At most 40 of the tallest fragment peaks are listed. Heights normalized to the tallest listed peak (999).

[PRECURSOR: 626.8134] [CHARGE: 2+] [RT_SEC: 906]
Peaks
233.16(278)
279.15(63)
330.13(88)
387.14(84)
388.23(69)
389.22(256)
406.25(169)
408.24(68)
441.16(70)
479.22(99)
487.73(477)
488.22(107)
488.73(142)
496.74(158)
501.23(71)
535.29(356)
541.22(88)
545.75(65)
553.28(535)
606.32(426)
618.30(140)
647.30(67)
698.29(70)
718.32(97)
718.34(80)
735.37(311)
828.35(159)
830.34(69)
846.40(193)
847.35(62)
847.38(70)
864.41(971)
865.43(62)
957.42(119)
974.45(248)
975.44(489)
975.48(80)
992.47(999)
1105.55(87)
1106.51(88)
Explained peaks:
| m/z | ion |
|---|---|
| 406.25 | y3 |
| 535.29 | y4 |
| 606.32 | y5 |
| 735.37 | y6 |
| 864.41 | y7 |
| 992.47 | y8 |
| 496.74 | y8^2 |
| 1105.55 | y9 |
| 553.28 | y9^2 |
| 389.22 | b3 |
| 647.30 | b5 |
| 718.34 | b6 |
| 847.38 | b7 |
| 975.48 | b8 |
| 1106.51 | b9 |
| 846.40 | y7-H2O |
| 974.45 | y8-H2O |
| 975.44 | y8-NH3 |
| 487.73 | y8-H2O^2 |
| 488.22 | y8-NH3^2 |
| 233.16 | a2 |
| 618.30 | precursor-NH3^2 |
What it could be: {"FLQEEAEKMK": "secure, 99%"}
Mods: none; Elemental formula: C55H89N13O18S; Calculated mass: 1251.6169 Da; Error: -3.7 ppm; Intensity explained: 81%; From protein: Plectin (PLEC, Q15149); Organism: Homo sapiens

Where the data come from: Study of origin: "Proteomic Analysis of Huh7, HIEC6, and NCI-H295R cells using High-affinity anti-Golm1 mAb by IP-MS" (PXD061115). The sample material stems from Homo sapiens. Experimental condition: strain: HIEC-6; treatment: anti-Golm1 (GP73) antibody pull-down; extract: immunoprecipitation. The peptides come from proteins digested with trypsin. Instrument | Bruker Daltonics timsTOF series.